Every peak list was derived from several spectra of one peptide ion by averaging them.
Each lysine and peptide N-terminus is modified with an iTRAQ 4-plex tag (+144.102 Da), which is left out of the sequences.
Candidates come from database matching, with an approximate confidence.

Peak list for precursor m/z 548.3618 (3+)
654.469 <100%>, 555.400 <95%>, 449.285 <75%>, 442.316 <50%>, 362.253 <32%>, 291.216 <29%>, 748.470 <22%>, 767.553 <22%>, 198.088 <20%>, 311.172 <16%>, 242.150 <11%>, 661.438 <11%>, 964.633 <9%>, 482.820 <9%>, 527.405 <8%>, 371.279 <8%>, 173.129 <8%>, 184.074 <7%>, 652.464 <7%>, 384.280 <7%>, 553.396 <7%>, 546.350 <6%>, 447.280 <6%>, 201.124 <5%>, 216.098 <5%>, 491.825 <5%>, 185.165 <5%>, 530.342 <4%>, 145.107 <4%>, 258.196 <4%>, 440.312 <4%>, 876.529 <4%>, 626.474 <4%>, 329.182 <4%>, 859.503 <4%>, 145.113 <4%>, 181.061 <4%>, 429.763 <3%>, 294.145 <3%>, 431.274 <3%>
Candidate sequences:
1) LIALVIQSIVSAK [very strong, 99%]
Monoisotopic mass: 1642.0637 Da
Backbone bonds with an ion: 11 of 12
Residues the ladder does not order: I9-V10
Peak identities: {"145.107": "intact tag", "173.129": "SI-CO internal", "198.088": "QS-H2O internal", "201.124": "SI internal", "216.098": "QS internal", "242.150": "IQ internal", "258.196": "b1", "291.216": "y1", "311.172": "IQS-H2O internal", "329.182": "IQS internal", "362.253": "y2", "371.279": "b2", "429.763": "y7-H2O^2+", "431.274": "y3-H2O", "442.316": "b3", "449.285": "y3", "527.405": "a4", "530.342": "y4-H2O", "555.400": "b4", "626.474": "a5", "654.469": "b5", "661.438": "y5", "748.470": "y6", "767.553": "b6", "859.503": "y7-NH3", "876.529": "y7", "964.633": "b8-H2O"}

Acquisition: The sample derives from Plasmodium falciparum. Which fragmentation method? HCD.